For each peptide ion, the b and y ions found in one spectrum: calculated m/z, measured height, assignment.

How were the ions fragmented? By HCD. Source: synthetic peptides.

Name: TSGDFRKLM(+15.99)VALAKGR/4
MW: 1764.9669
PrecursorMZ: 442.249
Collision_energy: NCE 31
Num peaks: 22
175.119 10 y1
180.621 1 y3++
189.087 17 b2
216.140 3 y4++
232.140 10 y2
272.682 5 y5++
308.200 5 y6++
357.735 3 y7++
360.235 18 y3
361.135 3 b4
431.272 37 y4
469.287 47 y12+++
487.794 1 y9++
507.629 7 y13+++
526.636 72 y14+++
531.292 1 b15+++
544.357 35 y5
551.842 1 y10++
555.647 100 y15+++
615.394 19 y6
703.427 2 y12++
714.462 7 y7

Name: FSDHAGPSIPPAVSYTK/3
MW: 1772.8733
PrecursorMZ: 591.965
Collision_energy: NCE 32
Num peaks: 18
147.113 6 y1
248.160 3 y2
383.211 23 y7++
400.172 1 b8++
411.224 2 y3
431.737 100 y8++
487.194 6 b4
498.256 7 y4
558.231 15 b5
597.324 6 y5
615.252 9 b6
668.361 8 y6
682.336 1 b14++
712.305 2 b7
765.414 47 y7
799.337 17 b8
862.467 35 y8
912.421 17 b9

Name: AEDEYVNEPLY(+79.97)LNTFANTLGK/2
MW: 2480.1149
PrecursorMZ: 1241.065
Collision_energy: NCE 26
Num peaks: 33
147.113 2 y1
201.087 4 b2
204.134 19 y2
316.114 10 b3
317.218 10 y3
418.266 14 y4
445.157 22 b4
532.309 19 y5
603.346 34 y6
608.220 45 b5
707.288 42 b6
750.414 18 y7
766.381 25 y13++
821.331 20 b7
830.903 2 y14++
851.462 15 y8
887.924 3 y15++
937.458 4 y16++
950.374 68 b8
965.505 29 y9
1018.990 8 y17++
1047.427 2 b9
1078.589 34 y10
1083.511 3 y18++
1160.511 5 b10
1321.619 18 y11
1403.540 7 b11
1434.703 4 y12
1516.624 3 b12
1531.756 100 y13
1660.798 11 y14
1774.841 15 y15
1873.910 3 y16

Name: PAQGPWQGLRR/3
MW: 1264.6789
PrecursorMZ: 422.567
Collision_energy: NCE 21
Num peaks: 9
169.097 18 b2
175.119 2 y1
297.156 10 b3
354.177 2 b4
456.762 11 y7++
485.272 51 y8++
546.291 1 b10++
549.302 100 y9++
584.820 85 y10++

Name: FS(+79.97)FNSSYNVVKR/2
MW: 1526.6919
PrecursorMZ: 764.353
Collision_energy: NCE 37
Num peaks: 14
175.119 77 y1
303.214 24 y2
389.732 3 y6++
402.282 30 y3
433.248 7 y7++
476.764 9 y8++
501.351 17 y4
533.786 9 y9++
615.394 41 y5
778.457 61 y6
865.489 83 y7
952.521 100 y8
1066.564 80 y9
1213.632 8 y10

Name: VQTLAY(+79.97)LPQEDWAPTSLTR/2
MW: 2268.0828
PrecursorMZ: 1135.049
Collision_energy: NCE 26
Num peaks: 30
175.119 3 y1
228.134 8 b2
276.167 4 y2
329.182 10 b3
389.251 2 y3
442.266 6 b4
476.283 3 y4
513.303 5 b5
577.330 1 y5
674.383 53 y6
700.844 3 y12++
745.420 17 y7
756.333 25 b6
869.417 27 b7
931.500 10 y8
970.961 3 y16++
1021.485 5 y17++
1046.526 9 y9
1094.528 2 b9
1175.569 7 y10
1223.571 2 b10
1303.628 3 y11
1338.598 1 b11
1400.680 100 y12
1513.765 23 y13
1524.677 2 b12
1595.714 5 b13
1756.794 8 y14
1827.831 6 y15
1940.915 1 y16

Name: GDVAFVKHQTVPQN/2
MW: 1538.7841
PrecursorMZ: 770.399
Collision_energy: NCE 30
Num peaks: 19
133.061 2 y1
261.119 9 y2
272.124 8 b3
343.161 6 b4
358.172 100 y3
457.241 4 y4
490.230 6 b5
542.283 2 b10++
589.298 3 b6
591.817 3 b11++
599.322 1 y10++
634.841 2 y11++
704.373 4 b13++
951.501 4 y8
982.510 4 b9
1050.569 3 y9
1083.558 5 b10
1182.627 47 b11
1197.637 2 y10

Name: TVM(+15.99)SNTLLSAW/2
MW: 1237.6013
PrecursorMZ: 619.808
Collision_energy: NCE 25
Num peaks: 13
201.123 8 b2
205.097 100 y1
276.134 34 y2
348.159 3 b3
363.166 16 y3
476.250 9 y4
549.234 2 b5
650.281 11 b6
763.365 16 b7
876.450 11 b8
963.482 6 b9
1034.519 11 b10
1038.492 2 y9

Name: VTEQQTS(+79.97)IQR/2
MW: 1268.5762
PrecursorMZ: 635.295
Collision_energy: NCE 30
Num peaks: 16
175.119 62 y1
201.123 100 b2
303.178 68 y2
330.166 12 b3
416.262 36 y3
458.225 28 b4
470.716 38 y7++
535.237 14 y8++
583.260 69 y4
585.761 61 y9++
684.308 75 y5
687.331 8 b6
812.366 24 y6
940.425 16 y7
1069.467 63 y8
1170.515 30 y9

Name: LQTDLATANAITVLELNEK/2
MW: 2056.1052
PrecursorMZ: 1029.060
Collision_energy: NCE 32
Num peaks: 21
147.113 11 y1
242.150 100 b2
276.155 8 y2
343.198 11 b3
390.198 42 y3
458.225 41 b4
503.282 45 y4
571.309 12 b5
632.325 50 y5
642.346 8 b6
745.409 77 y6
844.477 20 y7
945.525 56 y8
999.511 8 b10
1058.609 23 y9
1129.646 25 y10
1243.689 42 y11
1314.726 33 y12
1415.774 58 y13
1486.811 44 y14
1599.895 8 y15

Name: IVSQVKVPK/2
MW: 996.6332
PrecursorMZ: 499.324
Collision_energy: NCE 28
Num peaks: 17
147.113 4 y1
213.160 38 b2
244.166 33 y2
300.192 4 b3
343.234 8 y3
349.732 1 y6++
393.248 46 y7++
428.250 3 b4
442.782 28 y8++
471.329 8 y4
527.319 5 b5
570.397 11 y5
655.414 2 b6
698.456 8 y6
754.482 17 b7
785.488 100 y7
884.556 12 y8

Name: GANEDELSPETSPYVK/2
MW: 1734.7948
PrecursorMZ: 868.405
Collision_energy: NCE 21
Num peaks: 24
147.113 8 y1
243.109 4 b3
246.181 3 y2
372.151 8 b4
487.178 10 b5
506.297 21 y4
593.329 11 y5
616.221 12 b6
694.377 6 y6
729.305 28 b7
804.375 7 y14++
816.337 36 b8
823.420 2 y7
920.472 100 y8
1007.504 81 y9
1042.432 2 b10
1120.589 24 y10
1143.480 4 b11
1230.512 6 b12
1249.631 10 y11
1364.658 13 y12
1490.628 1 b14
1493.701 3 y13
1589.697 4 b15

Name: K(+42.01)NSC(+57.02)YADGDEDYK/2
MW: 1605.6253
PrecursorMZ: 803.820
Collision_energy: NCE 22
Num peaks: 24
147.113 13 y1
285.156 86 b2
310.176 39 y2
372.188 30 b3
425.203 13 y3
532.218 19 b4
554.246 13 y4
661.746 2 y11++
669.273 7 y5
695.282 23 b5
718.767 3 y12++
726.294 54 y6
766.319 19 b6
841.321 52 y7
881.346 29 b7
912.358 68 y8
1053.394 11 b9
1075.422 45 y9
1182.437 7 b10
1235.452 44 y10
1297.464 25 b11
1322.484 100 y11
1436.527 20 y12
1460.527 10 b12